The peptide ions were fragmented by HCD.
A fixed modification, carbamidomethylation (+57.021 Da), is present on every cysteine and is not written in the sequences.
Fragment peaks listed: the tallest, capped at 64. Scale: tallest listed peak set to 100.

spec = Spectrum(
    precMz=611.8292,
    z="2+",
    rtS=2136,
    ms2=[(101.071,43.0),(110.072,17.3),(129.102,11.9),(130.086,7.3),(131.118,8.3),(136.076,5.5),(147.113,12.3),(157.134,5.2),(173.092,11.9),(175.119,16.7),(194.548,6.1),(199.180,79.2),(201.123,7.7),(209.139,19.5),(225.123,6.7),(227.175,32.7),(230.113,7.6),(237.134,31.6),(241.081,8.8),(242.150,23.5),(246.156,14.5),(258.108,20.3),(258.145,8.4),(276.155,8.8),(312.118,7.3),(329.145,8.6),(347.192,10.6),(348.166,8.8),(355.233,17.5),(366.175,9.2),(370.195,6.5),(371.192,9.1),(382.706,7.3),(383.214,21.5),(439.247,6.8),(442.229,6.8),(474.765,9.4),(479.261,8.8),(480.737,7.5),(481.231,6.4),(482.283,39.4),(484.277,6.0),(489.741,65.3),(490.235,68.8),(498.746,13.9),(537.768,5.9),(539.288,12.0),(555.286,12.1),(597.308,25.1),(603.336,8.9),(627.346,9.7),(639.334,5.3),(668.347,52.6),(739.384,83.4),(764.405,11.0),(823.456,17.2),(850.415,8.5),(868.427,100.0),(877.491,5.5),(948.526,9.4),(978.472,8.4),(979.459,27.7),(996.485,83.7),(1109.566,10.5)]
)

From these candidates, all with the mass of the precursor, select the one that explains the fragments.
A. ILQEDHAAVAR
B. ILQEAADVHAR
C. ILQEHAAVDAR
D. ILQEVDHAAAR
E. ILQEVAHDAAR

Best fit: B

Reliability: 99%
Interpreted peaks: 101.071: Imm-Q, 110.072: Imm-H, 175.119: y1+, 199.180: a2+, 209.139: int VH-CO, 227.175: b2+, 230.113: int QE-CO, 237.134: int VH, 242.150: int LQ, 246.156: y2+, 258.108: int QE, 329.145: int QEA, 355.233: b3+, 370.195: y7++, 371.192: int LQE, 383.214: y3+, 442.229: int LQEA, 482.283: y4+, 484.277: b4+, 489.741: y9-H2O++, 490.235: y9-NH3++, 498.746: y9++, 555.286: y10++, 597.308: y5+, 668.347: y6+, 739.384: y7+, 850.415: y8-H2O+, 868.427: y8+, 978.472: y9-H2O+, 979.459: y9-NH3+, 996.485: y9+, 1109.566: y10+